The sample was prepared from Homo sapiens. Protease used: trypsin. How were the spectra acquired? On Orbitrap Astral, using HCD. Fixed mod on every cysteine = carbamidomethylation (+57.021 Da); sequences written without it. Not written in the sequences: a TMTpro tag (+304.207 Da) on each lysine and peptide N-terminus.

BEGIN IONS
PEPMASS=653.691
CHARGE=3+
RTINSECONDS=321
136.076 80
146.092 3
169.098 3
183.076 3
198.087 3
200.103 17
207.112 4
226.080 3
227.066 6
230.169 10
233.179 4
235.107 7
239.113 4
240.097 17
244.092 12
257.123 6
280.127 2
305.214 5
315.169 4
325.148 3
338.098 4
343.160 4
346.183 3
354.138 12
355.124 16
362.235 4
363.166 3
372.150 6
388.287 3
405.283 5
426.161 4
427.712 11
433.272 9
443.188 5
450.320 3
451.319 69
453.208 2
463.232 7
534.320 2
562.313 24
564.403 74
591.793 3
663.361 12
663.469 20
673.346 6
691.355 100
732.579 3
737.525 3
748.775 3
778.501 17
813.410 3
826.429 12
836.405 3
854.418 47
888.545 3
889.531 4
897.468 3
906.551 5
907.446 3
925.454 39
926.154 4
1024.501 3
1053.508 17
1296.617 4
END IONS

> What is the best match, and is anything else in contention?
  GAEEYAQQDVLK (99%)

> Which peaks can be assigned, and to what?
immonium Y	136.076
int(AQ)	200.103
int(YA-CO)	207.112
int(YA)	235.107
int(QD)	244.092
int(QQ)	257.123
tag ion	305.214
int(QDV)	343.160
b_1	362.235
int(YAQ)	363.166
int(QQD)	372.150
b_2	433.272
int(AQQD)	443.188
y_1	451.319
a_3	534.320
b_3	562.313
y_2	564.403
a_4	663.361
y_3	663.469
b_4-H2O	673.346
b_4	691.355
y_4	778.501
a_5	826.429
b_5-H2O	836.405
b_5	854.418
y_5-H2O	888.545
y_5-NH3	889.531
y_5	906.551
b_6-H2O	907.446
b_6	925.454
b_7	1053.508

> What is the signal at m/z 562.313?
The peak at m/z 562.313 is assigned to b_3, which represents the first 3 residues (GAE), charge 1+.

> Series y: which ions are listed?
y1, y2, y3, y4 and y5.

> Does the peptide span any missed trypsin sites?
No, none.

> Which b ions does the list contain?
b1, b2, b3, b4, b5, b6 and b7.